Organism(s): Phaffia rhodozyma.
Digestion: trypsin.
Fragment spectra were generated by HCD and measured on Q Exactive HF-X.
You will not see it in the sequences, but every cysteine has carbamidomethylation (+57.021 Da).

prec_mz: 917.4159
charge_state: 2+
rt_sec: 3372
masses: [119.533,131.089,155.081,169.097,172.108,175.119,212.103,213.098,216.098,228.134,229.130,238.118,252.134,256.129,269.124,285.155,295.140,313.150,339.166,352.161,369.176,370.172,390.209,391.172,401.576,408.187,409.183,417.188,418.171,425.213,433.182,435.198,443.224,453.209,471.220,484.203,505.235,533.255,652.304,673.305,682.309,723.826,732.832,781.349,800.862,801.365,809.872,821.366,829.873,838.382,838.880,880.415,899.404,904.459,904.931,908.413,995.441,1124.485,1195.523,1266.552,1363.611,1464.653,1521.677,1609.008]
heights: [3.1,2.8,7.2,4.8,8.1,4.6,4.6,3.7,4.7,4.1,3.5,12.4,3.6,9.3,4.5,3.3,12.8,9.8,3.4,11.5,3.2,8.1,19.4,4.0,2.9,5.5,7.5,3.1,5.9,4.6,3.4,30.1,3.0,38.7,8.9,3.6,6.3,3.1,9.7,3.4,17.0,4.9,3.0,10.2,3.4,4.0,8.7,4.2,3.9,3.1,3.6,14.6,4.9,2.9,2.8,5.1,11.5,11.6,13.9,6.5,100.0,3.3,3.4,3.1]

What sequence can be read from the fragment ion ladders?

Neutral mass 1832.817 Da (precursor m/z 917.4159, 2+).

y series, C-terminal residue first, counted from water plus a proton (19.018):
y1 175.119: +156.101 = R
y3 390.209: +215.090 = tentatively N + T, or Q + S, order unknown
y4 505.235: +115.026 = D
y5 652.304: +147.069 = F
y6 781.349: +129.045 = E
y7 880.415: +99.066 = V
y8 995.441: +115.026 = D
y9 1124.485: +129.044 = E
y10 1195.523: +71.038 = A
y11 1266.552: +71.029 = A
y12 1363.611: +97.059 = P
y13 1464.653: +101.042 = T
y14 1521.677: +57.024 = G
Difference between MH+ and the last y ion: 312.15 = a gap (residues unknown)

b-ion ladder, read starting at the N-terminus, from a single proton (1.007):
b ion 216.098: +215.091 = tentatively N + T, or Q + S, order unknown
b ion 313.150: +97.052 = P
b ion 370.172: +57.022 = G
b ion 471.220: +101.048 = T

Together the steps give {215.091}PGTPAAEDVEFD{215.090}R, with each open stretch written as its mass.

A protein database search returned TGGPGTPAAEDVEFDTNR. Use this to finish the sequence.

215.091: TGG, 215.091 by calculation
215.090: TN, 215.091 by calculation
Total: 1832.818 Da calculated, 1832.817 Da from the precursor.

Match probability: 99%
Peak assignments:
internal-GP 155.081
internal-PA 169.097
y1 175.119
internal-GGP 212.103
b3 216.098
internal-PGT-18 238.118
internal-PGT 256.129
internal-GGPG 269.124
a4 285.155
b4-18 295.140
b4 313.150
b5-18 352.161
internal-PAAE 369.176
b5 370.172
y3 390.209
a6 443.224
b6-18 453.209
b6 471.220
internal-PAAED 484.203
y4 505.235
y5 652.304
y12-18^2 673.305
y12^2 682.309
y13-18^2 723.826
y13^2 732.832
y6 781.349
y15-18^2 800.862
y15-18^2 isotope 801.365
y15^2 809.872
y16-17^2 829.873
y16^2 838.382
y16^2 isotope 838.880
y7 880.415
parent-18^2 908.413
y8 995.441
y9 1124.485
y10 1195.523
y11 1266.552
y12 1363.611
y13 1464.653
y14 1521.677